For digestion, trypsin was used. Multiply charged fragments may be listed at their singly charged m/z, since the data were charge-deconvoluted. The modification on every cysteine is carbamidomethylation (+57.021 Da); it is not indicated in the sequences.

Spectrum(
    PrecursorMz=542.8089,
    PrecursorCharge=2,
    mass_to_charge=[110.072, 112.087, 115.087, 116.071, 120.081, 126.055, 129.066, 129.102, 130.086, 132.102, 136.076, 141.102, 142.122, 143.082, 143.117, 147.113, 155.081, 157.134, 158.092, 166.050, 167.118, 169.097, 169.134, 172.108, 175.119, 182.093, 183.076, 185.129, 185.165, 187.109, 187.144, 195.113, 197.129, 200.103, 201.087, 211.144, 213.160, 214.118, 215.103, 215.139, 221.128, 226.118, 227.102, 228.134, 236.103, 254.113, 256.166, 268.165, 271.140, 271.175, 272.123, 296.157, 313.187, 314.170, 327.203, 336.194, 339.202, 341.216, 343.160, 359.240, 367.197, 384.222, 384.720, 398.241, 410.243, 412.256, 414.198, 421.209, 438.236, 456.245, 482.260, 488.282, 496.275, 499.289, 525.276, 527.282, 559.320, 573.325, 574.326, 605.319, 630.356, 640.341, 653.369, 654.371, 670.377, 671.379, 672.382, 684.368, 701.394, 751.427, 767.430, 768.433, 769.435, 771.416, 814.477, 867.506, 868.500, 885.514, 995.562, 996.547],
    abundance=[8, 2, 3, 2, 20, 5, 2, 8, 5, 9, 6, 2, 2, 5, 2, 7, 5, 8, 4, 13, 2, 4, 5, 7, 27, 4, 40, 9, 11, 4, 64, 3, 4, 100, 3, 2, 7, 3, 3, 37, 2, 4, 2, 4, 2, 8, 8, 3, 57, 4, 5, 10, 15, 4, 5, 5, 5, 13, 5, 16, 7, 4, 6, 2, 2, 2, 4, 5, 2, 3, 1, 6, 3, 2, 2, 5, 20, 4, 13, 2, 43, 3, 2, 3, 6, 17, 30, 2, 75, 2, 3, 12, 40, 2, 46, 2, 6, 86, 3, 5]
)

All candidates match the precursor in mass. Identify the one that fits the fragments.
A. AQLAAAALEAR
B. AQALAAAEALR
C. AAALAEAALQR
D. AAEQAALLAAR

The peptide is AQALAAAEALR (B). Matched fragment ions of the b and y series: 9 for A, 11 for B, 6 for C and 4 for D.

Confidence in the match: confident, 99%
Fragment annotation:
immonium R-NH3: 112.09
int AA-CO: 115.09
int AA: 143.08
int AL-CO: 157.13
y1-NH3: 158.09
a2: 172.11
y1: 175.12
b2-H2O: 182.09
b2-NH3: 183.08
int AL: 185.13
b2: 200.10
int AE: 201.09
int AAA: 214.12
b3-NH3: 254.11
int ALA: 256.17
b3: 271.14
y2-NH3: 271.18
int AAE: 272.12
int QAL: 313.19
int EAL: 314.17
int ALAA: 327.20
int AAAE: 343.16
y3: 359.24
b4-NH3: 367.20
b4: 384.22
b5-NH3: 438.24
y4: 488.28
y5: 559.32
y6: 630.36
y7-NH3: 684.37
y7: 701.39
y8: 814.48
y9-H2O: 867.51
y9: 885.51
y10-H2O: 995.56
y10-NH3: 996.55